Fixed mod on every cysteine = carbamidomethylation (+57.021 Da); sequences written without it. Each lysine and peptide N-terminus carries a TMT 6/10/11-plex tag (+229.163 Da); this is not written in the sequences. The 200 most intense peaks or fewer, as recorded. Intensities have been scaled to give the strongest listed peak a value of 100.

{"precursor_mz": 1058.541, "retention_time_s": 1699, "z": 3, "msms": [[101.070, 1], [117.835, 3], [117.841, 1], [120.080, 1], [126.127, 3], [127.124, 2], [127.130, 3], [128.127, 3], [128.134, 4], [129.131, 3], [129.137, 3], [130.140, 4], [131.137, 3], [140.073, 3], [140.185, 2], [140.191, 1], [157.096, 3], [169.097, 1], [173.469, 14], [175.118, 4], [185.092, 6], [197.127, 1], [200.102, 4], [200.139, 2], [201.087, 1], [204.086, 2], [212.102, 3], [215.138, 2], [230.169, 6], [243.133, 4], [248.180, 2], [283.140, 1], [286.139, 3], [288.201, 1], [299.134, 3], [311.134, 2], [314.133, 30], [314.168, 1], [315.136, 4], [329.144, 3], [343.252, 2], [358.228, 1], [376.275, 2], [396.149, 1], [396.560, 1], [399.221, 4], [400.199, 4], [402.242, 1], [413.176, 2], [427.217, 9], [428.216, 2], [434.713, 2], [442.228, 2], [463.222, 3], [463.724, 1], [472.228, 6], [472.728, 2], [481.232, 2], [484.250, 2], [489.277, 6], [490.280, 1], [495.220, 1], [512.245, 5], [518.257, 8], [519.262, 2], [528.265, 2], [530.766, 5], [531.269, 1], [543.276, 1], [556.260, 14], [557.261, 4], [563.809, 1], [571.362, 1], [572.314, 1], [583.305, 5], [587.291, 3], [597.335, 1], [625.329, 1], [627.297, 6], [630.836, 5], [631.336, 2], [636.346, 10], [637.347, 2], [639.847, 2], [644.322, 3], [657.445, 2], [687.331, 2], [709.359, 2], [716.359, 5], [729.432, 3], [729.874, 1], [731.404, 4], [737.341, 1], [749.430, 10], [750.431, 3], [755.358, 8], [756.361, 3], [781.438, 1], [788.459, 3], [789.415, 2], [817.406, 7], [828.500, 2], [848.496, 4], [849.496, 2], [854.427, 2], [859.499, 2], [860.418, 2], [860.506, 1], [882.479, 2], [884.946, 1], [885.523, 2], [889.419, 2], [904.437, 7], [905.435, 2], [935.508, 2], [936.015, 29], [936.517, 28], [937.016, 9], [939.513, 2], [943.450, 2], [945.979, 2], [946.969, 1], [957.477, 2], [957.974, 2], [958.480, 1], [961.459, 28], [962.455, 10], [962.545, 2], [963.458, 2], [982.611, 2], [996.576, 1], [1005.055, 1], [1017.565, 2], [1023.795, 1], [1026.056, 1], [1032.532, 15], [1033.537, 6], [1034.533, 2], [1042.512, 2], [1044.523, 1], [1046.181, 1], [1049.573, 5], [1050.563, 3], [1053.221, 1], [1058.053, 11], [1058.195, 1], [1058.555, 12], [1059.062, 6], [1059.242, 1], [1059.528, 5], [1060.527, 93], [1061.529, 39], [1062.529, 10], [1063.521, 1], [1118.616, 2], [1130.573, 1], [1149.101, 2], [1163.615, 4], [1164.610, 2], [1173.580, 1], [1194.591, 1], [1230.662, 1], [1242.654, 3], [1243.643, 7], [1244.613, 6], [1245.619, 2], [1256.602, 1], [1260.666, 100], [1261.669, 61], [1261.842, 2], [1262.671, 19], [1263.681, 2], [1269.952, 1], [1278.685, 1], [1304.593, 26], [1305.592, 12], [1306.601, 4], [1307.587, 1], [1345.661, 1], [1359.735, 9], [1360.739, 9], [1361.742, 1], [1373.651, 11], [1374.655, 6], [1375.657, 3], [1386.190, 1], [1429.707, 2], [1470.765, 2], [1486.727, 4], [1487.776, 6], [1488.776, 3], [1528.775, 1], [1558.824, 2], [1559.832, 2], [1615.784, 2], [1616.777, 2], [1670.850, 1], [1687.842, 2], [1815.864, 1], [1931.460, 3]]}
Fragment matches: 101.070 -> imm(Q); 120.080 -> imm(F); 126.127 -> reporter; 127.124 -> reporter; 127.130 -> reporter; 128.127 -> reporter; 128.134 -> reporter; 129.131 -> reporter; 129.137 -> reporter; 130.140 -> reporter; 131.137 -> reporter; 157.096 -> internal GV; 175.118 -> y1; 185.092 -> internal P(ox)A; 197.127 -> internal VP; 200.102 -> internal AQ; 201.087 -> internal AE; 212.102 -> internal PN; 215.138 -> internal EI-CO; 230.169 -> tag ion; 243.133 -> internal EI; 288.201 -> y2; 299.134 -> internal PNS; 311.134 -> internal EAQ-H2O; 314.133 -> internal P(ox)AE; 314.168 -> internal AEI; 315.136 -> internal P(ox)AE 13C; 329.144 -> internal EAQ; 358.228 -> b2; 402.242 -> y3; 413.176 -> internal PNSN; 427.217 -> internal P(ox)AEI; 428.216 -> internal EAQV; 442.228 -> internal IEAQ; 489.277 -> y4; 490.280 -> y4 13C; 512.245 -> internal PNSNV; 518.257 -> b3; 519.262 -> b3 13C; 543.276 -> internal PTTSGV; 556.260 -> internal P(ox)AEIE; 557.261 -> internal P(ox)AEIE 13C; 625.329 -> internal PNSNVI; 627.297 -> internal P(ox)AEIEA; 630.836 -> y11++; 631.336 -> y11++ 13C; 636.346 -> y5; 637.347 -> y5 13C; 716.359 -> b5; 749.430 -> y6; 750.431 -> y6 13C; 789.415 -> a6; 817.406 -> b6; 848.496 -> y7; 849.496 -> y7 13C; 904.437 -> b7; 905.435 -> b7 13C; 943.450 -> b8-H2O; 961.459 -> b8; 962.455 -> b8 13C; 962.545 -> y8; 963.458 -> b8 13C2; 1032.532 -> a9; 1033.537 -> a9 13C; 1034.533 -> a9 13C2; 1042.512 -> b9-H2O; 1049.573 -> y9; 1060.527 -> b9; 1061.529 -> b9 13C; 1062.529 -> b9 13C2; 1163.615 -> y10; 1164.610 -> y10 13C; 1173.580 -> b10; 1242.654 -> y11-H2O; 1243.643 -> y11-NH3; 1244.613 -> b11; 1245.619 -> b11 13C; 1260.666 -> y11; 1261.669 -> y11 13C; 1262.671 -> y11 13C2; 1263.681 -> y11 13C3; 1345.661 -> a12; 1359.735 -> y12; 1360.739 -> y12 13C; 1361.742 -> y12 13C2; 1373.651 -> b12; 1374.655 -> b12 13C; 1375.657 -> b12 13C2; 1470.765 -> y13-NH3; 1486.727 -> b13; 1558.824 -> y14; 1559.832 -> y14 13C; 1615.784 -> b14; 1616.777 -> b14 13C; 1670.850 -> y15-NH3
Matches: {"GACPTTSGVP(ox)AEIEAQVPNSNVIFSNIR": "75%"}
Observed mass: 3172.601 Da

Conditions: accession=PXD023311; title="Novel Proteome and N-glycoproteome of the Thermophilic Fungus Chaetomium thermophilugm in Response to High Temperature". organism=Thermochaetoides thermophila. Peptides were generated by digestion with trypsin. The peptide ions were fragmented by HCD; the mass spectrometer was Q Exactive Plus.